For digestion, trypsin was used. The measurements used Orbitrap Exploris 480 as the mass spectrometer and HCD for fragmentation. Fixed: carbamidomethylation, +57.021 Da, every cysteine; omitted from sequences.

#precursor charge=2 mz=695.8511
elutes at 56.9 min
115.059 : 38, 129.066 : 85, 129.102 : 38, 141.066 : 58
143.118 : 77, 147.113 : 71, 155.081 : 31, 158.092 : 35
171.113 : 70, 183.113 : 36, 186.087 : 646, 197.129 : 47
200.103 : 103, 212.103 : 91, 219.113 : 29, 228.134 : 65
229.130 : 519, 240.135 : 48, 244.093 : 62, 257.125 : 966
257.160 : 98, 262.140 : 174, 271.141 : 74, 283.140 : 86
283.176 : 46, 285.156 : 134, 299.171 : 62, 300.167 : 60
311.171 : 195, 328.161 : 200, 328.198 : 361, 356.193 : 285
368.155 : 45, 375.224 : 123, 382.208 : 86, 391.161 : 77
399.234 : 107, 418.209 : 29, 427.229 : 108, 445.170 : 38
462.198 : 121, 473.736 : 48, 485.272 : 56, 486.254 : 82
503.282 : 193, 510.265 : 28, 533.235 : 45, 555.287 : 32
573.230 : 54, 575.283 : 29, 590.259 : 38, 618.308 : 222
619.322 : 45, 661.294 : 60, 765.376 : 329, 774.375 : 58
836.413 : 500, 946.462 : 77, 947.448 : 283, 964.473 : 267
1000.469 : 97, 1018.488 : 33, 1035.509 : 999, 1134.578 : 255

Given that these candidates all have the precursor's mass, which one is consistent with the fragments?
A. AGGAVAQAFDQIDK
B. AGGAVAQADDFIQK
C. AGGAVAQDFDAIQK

Candidate A. Matching the b and y ions to the spectrum gives 16 for A, 12 for B and 11 for C.

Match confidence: almost certain
Annotation:
- 129.07: b(2)
- 129.10: y(1)-H2O
- 143.12: AV-CO internal
- 147.11: y(1)
- 158.09: a(3)
- 171.11: AV internal
- 186.09: b(3)
- 200.10: AQ internal
- 219.11: AF internal
- 228.13: GAV internal
- 229.13: a(4)
- 244.09: DQ internal
- 257.13: b(4)
- 262.14: y(2)
- 271.14: AQA internal
- 285.16: GGAV internal
- 299.17: VAQ internal
- 328.20: a(5)
- 356.19: b(5)
- 375.22: y(3)
- 391.16: FDQ internal
- 399.23: a(6)
- 418.21: AQAF internal
- 427.23: b(6)
- 462.20: QAFD internal
- 473.74: y(8)-H2O²⁺
- 485.27: y(4)-H2O
- 486.25: y(4)-NH3
- 503.28: y(4)
- 555.29: b(7)
- 618.31: y(5)
- 765.38: y(6)
- 836.41: y(7)
- 946.46: y(8)-H2O
- 947.45: y(8)-NH3
- 964.47: y(8)
- 1018.49: y(9)-NH3
- 1035.51: y(9)
- 1134.58: y(10)